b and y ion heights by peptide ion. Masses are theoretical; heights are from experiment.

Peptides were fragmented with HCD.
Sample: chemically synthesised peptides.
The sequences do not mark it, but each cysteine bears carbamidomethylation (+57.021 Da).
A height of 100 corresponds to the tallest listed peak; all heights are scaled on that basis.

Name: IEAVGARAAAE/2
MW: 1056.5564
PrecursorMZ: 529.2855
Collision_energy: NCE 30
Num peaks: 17
148.06 10 y1
219.10 9 y2
243.13 79 b2
314.17 49 b3
372.70 3 y8^2+
413.24 3 b4
420.24 1 b9^2+
517.27 4 y5
588.31 7 y6
645.33 81 y7
697.40 1 b7
744.40 34 y8
768.44 1 b8
815.44 100 y9
839.47 7 b9
910.51 4 b10
944.48 21 y10

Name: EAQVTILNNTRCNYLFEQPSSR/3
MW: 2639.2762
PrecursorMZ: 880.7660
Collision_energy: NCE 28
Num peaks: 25
175.12 3 y1
201.09 3 b2
329.15 34 b3
428.21 9 b4
446.24 18 y4
529.26 4 b5
574.29 13 y5
642.35 4 b6
703.34 12 y6
757.87 1 b13^2+
778.87 1 y12^2+
829.39 6 y13^2+
839.40 1 b14^2+
850.41 24 y7
886.41 7 y14^2+
943.43 42 y15^2+
963.49 15 y8
999.98 76 y16^2+
1056.52 36 y17^2+
1098.03 4 b18^2+
1107.04 100 y18^2+
1126.55 4 y9
1156.58 42 y19^2+
1220.61 7 y20^2+
1400.63 3 y11

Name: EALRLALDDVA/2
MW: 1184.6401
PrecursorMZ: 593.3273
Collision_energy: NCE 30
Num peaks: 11
189.12 7 y2
201.09 3 b2
470.27 2 b4
499.27 7 b9^2+
583.36 2 b5
654.39 10 b6
767.48 8 b7
882.50 9 b8
985.57 1 y9
997.53 100 b9
1096.60 2 b10

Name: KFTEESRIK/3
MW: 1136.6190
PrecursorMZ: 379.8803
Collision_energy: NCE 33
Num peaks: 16
147.11 25 y1
252.17 17 y4^2+
260.20 6 y2
276.17 8 b2
316.69 4 y5^2+
377.22 8 b3
381.21 8 y6^2+
416.30 11 y3
431.74 28 y7^2+
439.72 6 b7^2+
496.26 6 b8^2+
503.33 84 y4
505.27 14 y8^2+
632.37 100 y5
761.42 100 y6
862.46 58 y7